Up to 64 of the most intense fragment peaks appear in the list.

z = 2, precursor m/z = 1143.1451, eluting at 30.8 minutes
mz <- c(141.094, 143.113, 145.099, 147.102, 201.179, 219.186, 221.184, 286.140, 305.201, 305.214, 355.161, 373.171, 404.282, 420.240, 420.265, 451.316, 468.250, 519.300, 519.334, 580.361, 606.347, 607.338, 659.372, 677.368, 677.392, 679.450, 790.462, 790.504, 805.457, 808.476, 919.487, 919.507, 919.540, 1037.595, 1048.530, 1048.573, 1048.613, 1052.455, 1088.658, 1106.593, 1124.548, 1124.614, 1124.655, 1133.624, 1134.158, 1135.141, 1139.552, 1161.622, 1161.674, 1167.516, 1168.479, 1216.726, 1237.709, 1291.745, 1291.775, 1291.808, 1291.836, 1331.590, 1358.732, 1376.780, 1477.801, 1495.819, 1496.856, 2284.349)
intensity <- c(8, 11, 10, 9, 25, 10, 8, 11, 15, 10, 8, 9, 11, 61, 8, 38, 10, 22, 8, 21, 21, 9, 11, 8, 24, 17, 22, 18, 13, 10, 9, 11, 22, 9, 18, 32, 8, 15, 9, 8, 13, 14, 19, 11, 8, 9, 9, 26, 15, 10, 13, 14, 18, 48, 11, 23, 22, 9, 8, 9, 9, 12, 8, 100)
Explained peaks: 420.24 (b1), 451.32 (y1), 1161.62 (b8), 519.30 (b2), 790.46 (b5), 580.36 (y2), 606.35 (b3), 1048.53 (b7), 1237.71 (y8), 1124.61 (y7), 659.37 (b4-18), 919.51 (b6), 305.21 (whole tag), 808.48 (y4), 1037.60 (y6), 1358.73 (b10-18), 677.37 (b4), 1106.59 (y7-18)
Sequence: [iTRAQ8plex]-DVSAIEELSQTEVEK[iTRAQ8plex]
Certainty: 0.99
Mass error: +21.7 ppm
Residues the ladder does not order: Q10-T11, E12-V13

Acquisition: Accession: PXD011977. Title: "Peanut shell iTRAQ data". Sample organism: Arachis hypogaea. Conditions of this sample: run type: fraction series; material: shell; extract: high-pH reversed-phase peptide fraction; itraq channels: mixed treatment conditions. The sample was digested using trypsin. The mass spectrometer used for acquisition was TripleTOF 5600.